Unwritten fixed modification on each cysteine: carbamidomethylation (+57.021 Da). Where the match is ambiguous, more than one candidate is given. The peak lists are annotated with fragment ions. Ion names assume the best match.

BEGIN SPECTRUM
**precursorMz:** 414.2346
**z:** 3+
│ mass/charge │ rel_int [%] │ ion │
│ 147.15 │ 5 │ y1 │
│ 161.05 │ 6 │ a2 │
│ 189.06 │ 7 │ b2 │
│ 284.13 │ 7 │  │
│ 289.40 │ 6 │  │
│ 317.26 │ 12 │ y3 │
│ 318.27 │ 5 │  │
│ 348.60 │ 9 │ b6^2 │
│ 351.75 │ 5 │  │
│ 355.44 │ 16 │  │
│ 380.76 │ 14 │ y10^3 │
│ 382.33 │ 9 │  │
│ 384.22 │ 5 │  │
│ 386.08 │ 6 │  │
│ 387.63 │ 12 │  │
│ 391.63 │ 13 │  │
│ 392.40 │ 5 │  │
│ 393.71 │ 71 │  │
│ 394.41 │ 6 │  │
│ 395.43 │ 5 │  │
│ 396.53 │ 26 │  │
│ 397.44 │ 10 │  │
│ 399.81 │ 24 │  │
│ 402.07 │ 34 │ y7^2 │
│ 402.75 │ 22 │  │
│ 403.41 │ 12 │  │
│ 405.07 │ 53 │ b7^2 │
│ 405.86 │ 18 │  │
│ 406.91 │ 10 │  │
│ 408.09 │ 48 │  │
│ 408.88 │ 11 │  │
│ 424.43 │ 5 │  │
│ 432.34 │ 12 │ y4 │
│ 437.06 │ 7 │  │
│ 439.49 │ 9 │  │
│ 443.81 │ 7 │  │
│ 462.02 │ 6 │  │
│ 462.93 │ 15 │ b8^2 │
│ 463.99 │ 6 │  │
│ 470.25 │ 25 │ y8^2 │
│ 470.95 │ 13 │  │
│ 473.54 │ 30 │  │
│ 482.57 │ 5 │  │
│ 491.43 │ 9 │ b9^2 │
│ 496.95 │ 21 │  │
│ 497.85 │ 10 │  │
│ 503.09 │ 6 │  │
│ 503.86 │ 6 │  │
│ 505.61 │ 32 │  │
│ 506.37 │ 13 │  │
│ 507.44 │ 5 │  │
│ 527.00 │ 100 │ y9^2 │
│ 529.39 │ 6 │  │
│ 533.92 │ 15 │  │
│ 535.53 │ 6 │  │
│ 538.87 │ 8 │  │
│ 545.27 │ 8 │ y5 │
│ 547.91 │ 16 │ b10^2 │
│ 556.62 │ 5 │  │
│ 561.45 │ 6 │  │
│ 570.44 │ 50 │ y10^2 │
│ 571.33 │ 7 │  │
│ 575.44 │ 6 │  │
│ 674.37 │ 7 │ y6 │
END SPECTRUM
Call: TSLHKELDGIK
Match confidence: 0.99
Mods: none; Calculated monoisotopic mass: 1239.6823 Da; Neutral mass: 1239.682 Da; Order not fixed by the main ion series: none

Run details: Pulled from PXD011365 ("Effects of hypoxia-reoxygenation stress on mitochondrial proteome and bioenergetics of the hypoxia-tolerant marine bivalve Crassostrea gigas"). Sample: Magallana gigas. Conditions of this sample: material: gill mitochondria; extract: phosphoprotein-enriched mitochondrial proteins. Digestion protease: trypsin. Low-resolution MS/MS; allow 0.5 m/z on fragment masses.